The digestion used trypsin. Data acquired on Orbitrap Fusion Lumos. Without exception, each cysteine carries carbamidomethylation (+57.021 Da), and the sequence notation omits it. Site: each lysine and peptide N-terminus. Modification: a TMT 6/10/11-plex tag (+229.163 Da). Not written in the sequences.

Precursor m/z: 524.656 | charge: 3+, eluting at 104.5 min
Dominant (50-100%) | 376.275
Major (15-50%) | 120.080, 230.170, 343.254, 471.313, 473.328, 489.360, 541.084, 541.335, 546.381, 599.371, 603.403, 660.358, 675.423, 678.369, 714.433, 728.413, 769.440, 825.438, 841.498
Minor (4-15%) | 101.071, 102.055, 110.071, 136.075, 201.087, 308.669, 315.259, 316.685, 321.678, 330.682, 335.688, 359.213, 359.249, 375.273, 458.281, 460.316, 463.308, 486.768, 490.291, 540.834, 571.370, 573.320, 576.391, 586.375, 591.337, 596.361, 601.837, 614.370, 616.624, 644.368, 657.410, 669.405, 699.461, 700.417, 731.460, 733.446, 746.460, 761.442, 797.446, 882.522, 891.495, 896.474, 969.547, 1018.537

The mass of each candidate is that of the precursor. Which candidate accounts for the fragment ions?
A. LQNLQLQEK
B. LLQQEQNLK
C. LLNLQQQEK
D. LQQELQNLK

D, that is, LQQELQNLK.

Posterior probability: 0.99
Assigned peaks:
mz,ion
376.275,y1
489.360,y2
603.403,y3
731.460,y4
343.254,b1
471.313,b2
599.371,b3
728.413,b4
841.498,b5
969.547,b6
359.249,y1-NH3
586.375,y3-NH3
714.433,y4-NH3
315.259,a1
700.417,a4
101.071,imm. Q
102.055,imm. E
230.170,intact tag